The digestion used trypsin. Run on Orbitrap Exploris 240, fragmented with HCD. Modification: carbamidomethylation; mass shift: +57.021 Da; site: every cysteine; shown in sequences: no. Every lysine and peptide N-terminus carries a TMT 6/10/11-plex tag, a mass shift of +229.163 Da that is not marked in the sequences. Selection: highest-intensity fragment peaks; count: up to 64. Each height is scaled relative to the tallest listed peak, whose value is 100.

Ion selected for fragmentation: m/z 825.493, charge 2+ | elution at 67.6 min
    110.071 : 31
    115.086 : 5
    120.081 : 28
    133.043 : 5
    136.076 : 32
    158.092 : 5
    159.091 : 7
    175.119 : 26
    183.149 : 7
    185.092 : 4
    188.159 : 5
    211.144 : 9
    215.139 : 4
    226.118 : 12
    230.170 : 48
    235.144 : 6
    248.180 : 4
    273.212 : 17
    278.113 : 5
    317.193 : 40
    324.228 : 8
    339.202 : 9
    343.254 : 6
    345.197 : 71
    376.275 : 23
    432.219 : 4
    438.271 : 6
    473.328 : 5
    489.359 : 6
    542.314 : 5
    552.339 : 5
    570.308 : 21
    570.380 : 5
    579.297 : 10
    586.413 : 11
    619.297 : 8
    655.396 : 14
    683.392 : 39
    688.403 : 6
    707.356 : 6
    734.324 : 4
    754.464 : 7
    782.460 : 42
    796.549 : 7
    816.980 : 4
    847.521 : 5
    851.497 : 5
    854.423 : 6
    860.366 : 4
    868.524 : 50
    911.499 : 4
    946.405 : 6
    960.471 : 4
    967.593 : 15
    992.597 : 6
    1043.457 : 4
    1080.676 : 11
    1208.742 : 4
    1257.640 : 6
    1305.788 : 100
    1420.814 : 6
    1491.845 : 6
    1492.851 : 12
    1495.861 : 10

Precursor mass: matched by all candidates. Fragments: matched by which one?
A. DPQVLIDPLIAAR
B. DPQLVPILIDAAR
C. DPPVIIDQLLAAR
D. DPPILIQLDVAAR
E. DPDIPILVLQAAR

Candidate B.

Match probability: 0.99
Fragment annotation:
* 158.092 = y1-NH3
* 175.119 = y1
* 183.149 = internal-PI-CO
* 211.144 = internal-PI
* 226.118 = internal-PQ
* 230.170 = cleaved tag
* 317.193 = y3
* 324.228 = internal-PIL
* 339.202 = internal-PQL
* 345.197 = b1
* 432.219 = y4
* 438.271 = internal-PQLV
* 542.314 = a3
* 552.339 = internal-PILID
* 570.308 = b3
* 655.396 = a4
* 683.392 = b4
* 754.464 = a5
* 782.460 = b5
* 816.980 = precursor-NH3^2+
* 851.497 = y8-NH3
* 868.524 = y8
* 967.593 = y9
* 992.597 = b7
* 1080.676 = y10
* 1208.742 = y11
* 1305.788 = y12